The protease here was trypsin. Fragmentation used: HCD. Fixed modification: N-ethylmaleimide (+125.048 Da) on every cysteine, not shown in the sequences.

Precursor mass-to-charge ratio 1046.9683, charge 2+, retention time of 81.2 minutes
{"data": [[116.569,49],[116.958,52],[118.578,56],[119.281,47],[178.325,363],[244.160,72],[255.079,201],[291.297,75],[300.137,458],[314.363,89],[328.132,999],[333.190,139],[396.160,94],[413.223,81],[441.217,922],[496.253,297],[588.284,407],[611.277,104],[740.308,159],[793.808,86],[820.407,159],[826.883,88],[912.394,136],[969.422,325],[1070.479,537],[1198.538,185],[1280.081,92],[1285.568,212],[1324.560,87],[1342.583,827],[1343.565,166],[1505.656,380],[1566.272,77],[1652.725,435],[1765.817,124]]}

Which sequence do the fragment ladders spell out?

With a charge of 2+, the precursor at m/z 1046.9683 amounts to 2091.922 Da as a neutral molecule.

y ions read from the C-terminal end; the starting point is water plus a proton (19.018):
y ion 333.190: +314.172 = tentatively K + W, order unknown
y ion 496.253: +163.063 = Y
y ion 611.277: +115.024 = D
y ion 740.308: +129.031 = E
y ion 912.394: +172.086 = tentatively A + T, order unknown
y ion 969.422: +57.028 = G
y ion 1070.479: +101.057 = T
y ion 1198.538: +128.059 = Q
y ion 1285.568: +87.030 = S
y ion 1342.583: +57.015 = G
y ion 1505.656: +163.073 = Y
y ion 1652.725: +147.069 = F
y ion 1765.817: +113.092 = L/I
Last y ion to MH+: 327.11 = tentatively C(+125.05) + V, order unknown

b ladder, read from the N-terminal end, beginning with a proton (1.007):
b2 328.132: +327.125 = tentatively C(+125.05) + V, order unknown
b3 441.217: +113.085 = L/I
b4 588.284: +147.067 = F

Result: [327.125]LFYGSQTG[172.086]EDY[314.172], incomplete where a mass is shown. Leu and Ile weigh the same, so both are written L.

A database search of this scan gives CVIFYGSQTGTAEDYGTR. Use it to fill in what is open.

The gap of 327.125 is C[+125.0477]V, calculated 327.125.
The gap of 172.086 is TA, calculated 172.085.
The gap of 314.172 is GTR, calculated 314.170.
Total: 2091.921 Da calculated, 2091.922 Da from the precursor.

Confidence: 99%
Identified fragments: 333.190 [y_3], 496.253 [y_4], 611.277 [y_5], 740.308 [y_6], 912.394 [y_8], 969.422 [y_9], 1070.479 [y_10], 1198.538 [y_11], 1285.568 [y_12], 1342.583 [y_13], 1505.656 [y_14], 1652.725 [y_15], 1765.817 [y_16], 328.132 [b_2], 441.217 [b_3], 588.284 [b_4], 1324.560 [y_13-H2O], 300.137 [a_2], 413.223 [a_3]